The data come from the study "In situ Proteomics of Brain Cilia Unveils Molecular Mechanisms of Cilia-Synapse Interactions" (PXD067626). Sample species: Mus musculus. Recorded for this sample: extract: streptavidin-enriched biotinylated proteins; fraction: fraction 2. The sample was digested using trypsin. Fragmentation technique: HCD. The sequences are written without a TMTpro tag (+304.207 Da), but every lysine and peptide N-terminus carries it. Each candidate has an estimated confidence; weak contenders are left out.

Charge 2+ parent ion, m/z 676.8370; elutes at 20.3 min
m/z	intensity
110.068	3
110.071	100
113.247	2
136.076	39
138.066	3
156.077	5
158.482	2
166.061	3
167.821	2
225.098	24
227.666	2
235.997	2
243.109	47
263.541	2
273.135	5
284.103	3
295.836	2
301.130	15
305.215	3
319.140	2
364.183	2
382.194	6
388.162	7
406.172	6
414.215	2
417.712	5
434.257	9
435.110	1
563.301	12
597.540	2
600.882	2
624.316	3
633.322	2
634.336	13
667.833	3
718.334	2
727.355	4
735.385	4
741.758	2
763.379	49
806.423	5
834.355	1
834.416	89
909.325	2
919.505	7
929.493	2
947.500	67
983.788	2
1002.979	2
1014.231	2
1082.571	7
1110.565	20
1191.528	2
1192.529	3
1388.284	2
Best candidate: EEAEALYHS
Reliability: 99%
Modified residues: only the fixed ones; Elemental formula: C53[13C]7H90N12[15N]2O21; Theoretical neutral mass: 1351.6581 Da; Precursor error: +1.0 ppm; Share of listed intensity explained: 88%; Organism: Homo sapiens; Cleavage: one end was not made by the enzyme; Stretches of unproven order: none
Annotation: 110.07 (immonium H) | 136.08 (immonium Y) | 225.10 (y2-H2O) | 243.11 (y2) | 273.14 (int(YH-CO)) | 301.13 (int(YH)) | 305.22 (intact tag) | 388.16 (y3-H2O) | 406.17 (y3) | 414.22 (int(LYH)) | 434.26 (b1) | 563.30 (b2) | 624.32 (b8++) | 634.34 (b3) | 667.83 (precursor-H2O++) | 735.39 (a4) | 763.38 (b4) | 806.42 (a5) | 834.42 (b5) | 919.51 (a6) | 929.49 (b6-H2O) | 947.50 (b6) | 1082.57 (a7) | 1110.57 (b7)